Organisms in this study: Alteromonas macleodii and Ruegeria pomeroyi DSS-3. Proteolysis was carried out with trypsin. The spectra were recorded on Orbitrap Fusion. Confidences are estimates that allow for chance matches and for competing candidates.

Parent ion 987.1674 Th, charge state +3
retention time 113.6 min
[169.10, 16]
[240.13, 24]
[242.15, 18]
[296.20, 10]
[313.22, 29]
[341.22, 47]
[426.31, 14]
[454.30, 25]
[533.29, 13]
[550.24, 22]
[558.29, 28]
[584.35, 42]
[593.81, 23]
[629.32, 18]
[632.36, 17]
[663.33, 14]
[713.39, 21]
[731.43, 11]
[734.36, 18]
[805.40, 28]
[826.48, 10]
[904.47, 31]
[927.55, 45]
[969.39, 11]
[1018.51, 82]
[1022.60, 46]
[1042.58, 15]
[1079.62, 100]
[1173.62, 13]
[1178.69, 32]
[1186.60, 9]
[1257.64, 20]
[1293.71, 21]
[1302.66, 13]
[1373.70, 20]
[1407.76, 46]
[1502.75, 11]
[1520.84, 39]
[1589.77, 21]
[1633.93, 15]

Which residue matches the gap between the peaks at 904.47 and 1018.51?
Here the gap is 114.04, a match for asparagine (N) with its residue mass of 114.04.

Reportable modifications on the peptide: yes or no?
Yes, it is modified: cyclisation to pyroglutamate on the N-terminus.

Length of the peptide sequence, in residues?
Peptide length = 28 residues.

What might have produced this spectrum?
(pyro)-QVAMHIAAVNPAALSEAEMDPVVVEKEK [confident]

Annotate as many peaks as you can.
169.10 (internal PA); 240.13 (internal PAA); 296.20 (internal PVV); 533.29 (y4); 550.24 (b5); 558.29 (b11 2+); 593.81 (b12 2+); 629.32 (b13 2+); 632.36 (y5); 663.33 (b6); 731.43 (y6); 734.36 (b7); 805.40 (b8); 904.47 (b9); 927.55 (y8); 1018.51 (b10); 1042.58 (y9); 1173.62 (y10); 1186.60 (b12); 1257.64 (b13); 1302.66 (y11); 1373.70 (y12); 1502.75 (y13); 1589.77 (y14)
Likely also present: LAGVILNDVGPVIEPAGIAR/2 at m/z 987.57, with 242.15 (b3); 341.22 (b4); 454.30 (b5); 584.35 (y6); 713.39 (y7); 826.48 (y8); 1022.60 (y10); 1079.62 (y11); 1178.69 (y12); 1293.71 (y13); 1407.76 (y14); 1520.84 (y15); 1633.93 (y16)